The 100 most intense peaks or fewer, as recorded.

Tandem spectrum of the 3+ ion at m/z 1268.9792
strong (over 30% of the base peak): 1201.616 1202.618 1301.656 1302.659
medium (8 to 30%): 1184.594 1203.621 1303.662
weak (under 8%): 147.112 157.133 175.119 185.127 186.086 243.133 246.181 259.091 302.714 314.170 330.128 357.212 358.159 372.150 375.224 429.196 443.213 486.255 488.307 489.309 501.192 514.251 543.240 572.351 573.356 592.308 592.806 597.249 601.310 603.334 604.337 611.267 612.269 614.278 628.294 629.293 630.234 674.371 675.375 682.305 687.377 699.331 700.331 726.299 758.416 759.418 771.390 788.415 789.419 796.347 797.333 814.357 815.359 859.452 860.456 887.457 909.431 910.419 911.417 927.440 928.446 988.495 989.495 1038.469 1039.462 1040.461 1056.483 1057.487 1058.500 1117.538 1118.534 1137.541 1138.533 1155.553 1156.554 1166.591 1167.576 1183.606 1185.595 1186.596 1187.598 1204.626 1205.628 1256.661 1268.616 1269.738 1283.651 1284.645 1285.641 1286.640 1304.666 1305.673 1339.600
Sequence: NEKITMQNLN[Deamidated]DRLASYLDKVRALEEANADLEVK (15%); or NEKITMQN[Deamidated]LNDRLASYLDKVRALEEANADLEVK (15%); or N[Deamidated]EKITMQNLNDRLASYLDKVRALEEANADLEVK (15%); or NEKITMQ[Deamidated]NLNDRLASYLDKVRALEEANADLEVK (10%)
Positional isomers that this scan does not fully resolve.
Neutral mass: 3803.916 Da
Annotated peaks, assuming the first:
* 147.112 = y1+
* 246.181 = y2+
* 375.224 = y3+
* 488.307 = y4+
* 603.334 = y5+
* 674.371 = y6+
* 788.415 = y7+
* 859.452 = y8+
* 988.495 = y9+
* 1117.538 = y10+
* 1301.656 = y12+
* 357.212 = y3-H2O+
* 771.390 = y7-NH3+
* 1283.651 = y12-H2O+
* 157.133 = internal LA-CO
* 185.127 = internal LA
* 186.086 = internal AN
* 243.133 = internal LE
* 259.091 = internal EE
* 314.170 = internal ALE
* 330.128 = internal EEA
* 358.159 = internal DLE
* 372.150 = internal ANAD
* 429.196 = internal ADLE
* 443.213 = internal ALEE
* 489.309 = y4+ isotope
* 604.337 = y5+ isotope
* 675.375 = y6+ isotope
* 789.419 = y7+ isotope
* 860.456 = y8+ isotope
* 989.495 = y9+ isotope
* 1118.534 = y10+ isotope
* 1284.645 = y12-H2O+ isotope
* 1285.641 = y12-H2O+ 2nd isotope
* 1286.640 = y12-H2O+ 3rd isotope
* 1302.659 = y12+ isotope
* 1303.662 = y12+ 2nd isotope
* 1304.666 = y12+ 3rd isotope

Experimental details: The sample was obtained from Homo sapiens. Sample conditions: material: saliva; clinical group: healthy; fraction: 7. The spectra were recorded with HCD fragmentation.